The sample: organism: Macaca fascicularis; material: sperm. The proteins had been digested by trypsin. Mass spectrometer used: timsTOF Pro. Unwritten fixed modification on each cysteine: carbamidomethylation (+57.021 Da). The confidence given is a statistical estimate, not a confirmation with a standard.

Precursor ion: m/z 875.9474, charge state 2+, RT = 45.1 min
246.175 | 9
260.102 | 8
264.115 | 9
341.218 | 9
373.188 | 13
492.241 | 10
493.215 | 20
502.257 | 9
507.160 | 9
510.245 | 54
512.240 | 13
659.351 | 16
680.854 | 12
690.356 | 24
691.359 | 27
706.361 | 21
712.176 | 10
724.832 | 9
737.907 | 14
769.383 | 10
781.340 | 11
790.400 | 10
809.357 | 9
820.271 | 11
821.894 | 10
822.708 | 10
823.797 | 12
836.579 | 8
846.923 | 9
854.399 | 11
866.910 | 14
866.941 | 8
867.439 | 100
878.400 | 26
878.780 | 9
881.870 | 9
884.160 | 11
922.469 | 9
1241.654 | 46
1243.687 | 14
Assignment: QMLHPVTWVELGGGAR
Assignment confidence: 90%
Modified residues: none | Monoisotopic mass: 1749.8985 Da | Matched intensity: 49% | Backbone bonds with an ion: 5 of 15 | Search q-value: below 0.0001 | Neutral mass: 1749.880 Da | Residues whose order the peaks leave open: Q1-M2, P5-V6, T7-V9, E10-R16
Ions assigned:
m/z 659.351: y7
m/z 1241.654: y12
m/z 260.102: b2
m/z 373.188: b3
m/z 510.245: b4
m/z 706.361: b6
m/z 680.854: y13-H2O^2+
m/z 492.241: b4-H2O
m/z 493.215: b4-NH3
m/z 790.400: b7-NH3
m/z 866.941: p-H2O^2+
m/z 867.439: p-NH3^2+